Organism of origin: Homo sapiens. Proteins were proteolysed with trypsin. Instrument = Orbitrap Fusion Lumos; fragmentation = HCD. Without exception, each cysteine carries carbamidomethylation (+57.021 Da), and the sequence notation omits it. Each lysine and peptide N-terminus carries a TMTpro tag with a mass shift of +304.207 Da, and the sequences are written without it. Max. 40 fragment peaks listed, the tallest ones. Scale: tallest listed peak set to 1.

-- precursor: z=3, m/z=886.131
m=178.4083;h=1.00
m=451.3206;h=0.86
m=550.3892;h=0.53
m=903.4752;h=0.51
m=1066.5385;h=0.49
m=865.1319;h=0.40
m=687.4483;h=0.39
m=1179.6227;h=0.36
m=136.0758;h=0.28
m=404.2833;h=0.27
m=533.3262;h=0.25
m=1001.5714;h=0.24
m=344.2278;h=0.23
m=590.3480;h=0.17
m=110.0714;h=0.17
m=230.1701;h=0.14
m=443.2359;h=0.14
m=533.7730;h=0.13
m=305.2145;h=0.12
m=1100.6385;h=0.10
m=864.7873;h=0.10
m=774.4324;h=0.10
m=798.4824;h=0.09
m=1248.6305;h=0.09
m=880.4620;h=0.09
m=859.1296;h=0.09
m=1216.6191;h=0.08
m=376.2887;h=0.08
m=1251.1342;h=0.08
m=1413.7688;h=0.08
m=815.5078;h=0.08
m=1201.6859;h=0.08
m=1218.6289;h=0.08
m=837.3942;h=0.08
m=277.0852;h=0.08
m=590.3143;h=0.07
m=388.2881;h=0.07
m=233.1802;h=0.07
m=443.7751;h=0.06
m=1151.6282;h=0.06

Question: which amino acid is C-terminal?
Lysine, i.e. K.

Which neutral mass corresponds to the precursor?
The calculation (m/z − 1.00728) × 3 returns 2655.371 Da.

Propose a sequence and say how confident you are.
1. VEGPSEYIM(+15.99)ETVDAQHVK	high

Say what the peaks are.
451.3206: y1
550.3892: y2
687.4483: y3
344.2278: y3++
815.5078: y4
443.7751: y5++
1001.5714: y6
1100.6385: y7
1201.6859: y8
404.2833: b1
533.3262: b2
590.3480: b3
774.4324: b5
903.4752: b6
1066.5385: b7
1179.6227: b8
798.4824: y4-NH3
1413.7688: y10-CH4SO
376.2887: a1
1151.6282: a8
880.4620: p-NH3+++
277.0852: int. M(+15.99)E
110.0714: imm(H)
136.0758: imm(Y)
305.2145: cleaved tag

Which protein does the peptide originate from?
SH2B adapter protein 1 (SH2B1, Q9NRF2), residues 348 to 365.

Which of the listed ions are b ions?
b1, b2, b3, b5, b6, b7 and b8.